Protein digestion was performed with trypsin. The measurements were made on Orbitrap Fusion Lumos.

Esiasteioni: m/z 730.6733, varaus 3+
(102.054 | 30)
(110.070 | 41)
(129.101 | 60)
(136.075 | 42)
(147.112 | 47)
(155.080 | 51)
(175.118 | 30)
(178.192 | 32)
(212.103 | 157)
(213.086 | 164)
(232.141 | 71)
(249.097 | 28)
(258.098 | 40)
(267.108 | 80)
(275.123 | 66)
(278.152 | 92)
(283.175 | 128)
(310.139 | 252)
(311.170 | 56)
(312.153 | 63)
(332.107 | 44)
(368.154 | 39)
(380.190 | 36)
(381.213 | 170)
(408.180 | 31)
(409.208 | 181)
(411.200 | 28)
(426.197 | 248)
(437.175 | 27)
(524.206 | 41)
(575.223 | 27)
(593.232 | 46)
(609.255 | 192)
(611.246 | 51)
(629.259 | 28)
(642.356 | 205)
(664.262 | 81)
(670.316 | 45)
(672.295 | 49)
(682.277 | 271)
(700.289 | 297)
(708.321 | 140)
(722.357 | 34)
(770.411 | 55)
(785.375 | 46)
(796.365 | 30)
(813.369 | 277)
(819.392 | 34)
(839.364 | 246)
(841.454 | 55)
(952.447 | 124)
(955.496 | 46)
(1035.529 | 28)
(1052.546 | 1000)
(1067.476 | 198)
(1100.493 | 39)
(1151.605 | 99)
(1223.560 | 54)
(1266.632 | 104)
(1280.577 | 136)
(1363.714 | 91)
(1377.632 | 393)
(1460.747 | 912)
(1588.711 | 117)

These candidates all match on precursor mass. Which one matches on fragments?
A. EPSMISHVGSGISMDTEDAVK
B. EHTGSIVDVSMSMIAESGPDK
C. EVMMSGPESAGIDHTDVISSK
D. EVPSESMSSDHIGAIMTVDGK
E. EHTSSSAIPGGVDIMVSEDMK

E
Matches among the b and y ions: 1 for A, 3 for B, 1 for C, 1 for D and 15 for E.

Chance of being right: 0.99
What each peak is:
102.054 a1
110.070 Imm-H
129.101 y1-H2O
147.112 y1
212.103 internal-PGG
249.097 b2-H2O
267.108 b2
278.152 y2
311.170 internal-PGGV
332.107 internal-SED
368.154 b3
426.197 internal-PGGVD
437.175 b4-H2O
524.206 b5-H2O
609.255 y5
611.246 b6-H2O
629.259 b6
672.295 a7
682.277 b7-H2O
700.289 b7
708.321 y6
785.375 a8
813.369 b8
839.364 y7
952.447 y8
1067.476 y9
1223.560 y11
1280.577 y12
1377.632 y13